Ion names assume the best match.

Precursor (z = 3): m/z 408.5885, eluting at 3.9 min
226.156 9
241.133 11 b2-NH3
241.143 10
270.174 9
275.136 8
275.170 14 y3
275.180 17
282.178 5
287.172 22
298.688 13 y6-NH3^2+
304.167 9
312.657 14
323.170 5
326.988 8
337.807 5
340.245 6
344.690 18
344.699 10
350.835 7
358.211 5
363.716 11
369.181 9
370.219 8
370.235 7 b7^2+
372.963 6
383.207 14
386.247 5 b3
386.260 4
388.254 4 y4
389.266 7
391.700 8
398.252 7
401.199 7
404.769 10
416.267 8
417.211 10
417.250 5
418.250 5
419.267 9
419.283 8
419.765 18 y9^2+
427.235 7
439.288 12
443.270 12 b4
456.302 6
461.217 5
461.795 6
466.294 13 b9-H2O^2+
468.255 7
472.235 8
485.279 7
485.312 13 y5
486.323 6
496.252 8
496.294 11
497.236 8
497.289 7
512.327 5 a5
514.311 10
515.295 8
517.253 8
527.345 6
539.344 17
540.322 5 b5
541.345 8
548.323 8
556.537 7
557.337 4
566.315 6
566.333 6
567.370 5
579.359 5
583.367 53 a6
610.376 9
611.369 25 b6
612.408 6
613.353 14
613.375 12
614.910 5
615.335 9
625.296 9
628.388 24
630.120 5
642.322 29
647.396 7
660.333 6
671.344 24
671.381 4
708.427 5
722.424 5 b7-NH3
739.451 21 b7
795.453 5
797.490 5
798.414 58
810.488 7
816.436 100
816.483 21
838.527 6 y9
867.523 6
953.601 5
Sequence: TRKGPAKPIAGK - 0.99
Mods: none
Formula: C54H98N18O14
Precursor error: -6.0 ppm
Explained intensity: 21%
Bonds covered: 7 of 11
From protein: Small ribosomal subunit protein uS13 (rpsM, B8H4F6)
Neutral mass: 1222.744 Da

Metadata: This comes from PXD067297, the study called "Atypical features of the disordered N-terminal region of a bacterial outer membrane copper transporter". The origin of the sample is Caulobacter vibrioides NA1000. Sample conditions: strain: NA1000; medium: PYE. The protease here was trypsin. The instrument was timsTOF Pro.